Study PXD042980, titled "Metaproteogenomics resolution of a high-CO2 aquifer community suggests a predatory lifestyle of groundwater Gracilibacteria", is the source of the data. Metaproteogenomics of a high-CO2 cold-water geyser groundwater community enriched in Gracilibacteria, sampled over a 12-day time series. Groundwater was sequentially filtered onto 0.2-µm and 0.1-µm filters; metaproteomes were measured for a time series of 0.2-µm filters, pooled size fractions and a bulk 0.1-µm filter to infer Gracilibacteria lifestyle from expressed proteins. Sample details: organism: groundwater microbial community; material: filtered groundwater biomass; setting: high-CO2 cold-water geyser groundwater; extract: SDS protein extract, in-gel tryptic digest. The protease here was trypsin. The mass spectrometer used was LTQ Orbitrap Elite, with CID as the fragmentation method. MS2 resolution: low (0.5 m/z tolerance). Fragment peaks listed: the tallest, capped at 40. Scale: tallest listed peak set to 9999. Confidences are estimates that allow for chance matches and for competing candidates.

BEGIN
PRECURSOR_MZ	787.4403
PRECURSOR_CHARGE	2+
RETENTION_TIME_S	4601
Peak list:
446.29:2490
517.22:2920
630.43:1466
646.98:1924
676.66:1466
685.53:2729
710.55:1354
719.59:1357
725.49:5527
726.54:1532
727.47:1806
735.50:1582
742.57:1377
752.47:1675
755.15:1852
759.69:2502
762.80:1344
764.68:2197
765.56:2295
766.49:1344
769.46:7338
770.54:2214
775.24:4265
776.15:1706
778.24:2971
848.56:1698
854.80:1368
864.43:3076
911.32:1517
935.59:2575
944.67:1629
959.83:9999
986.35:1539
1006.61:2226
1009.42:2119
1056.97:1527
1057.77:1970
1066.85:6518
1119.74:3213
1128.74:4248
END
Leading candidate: NQLVLAAAYLAGVDR [99%]
Modifications: none | Elemental formula: C70H116N20O21 | Calculated monoisotopic mass: 1572.8624 Da | Error: +2.3 ppm | Bonds covered: 7 of 14 | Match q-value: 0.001
Explained peaks:
  1128.74 b11
  1119.74 y11
  864.43 y8
  517.22 y5
  935.59 y9
  446.29 y4
  1006.61 y10
  1057.77 b10
  944.67 b9
  630.43 y6
  710.55 b7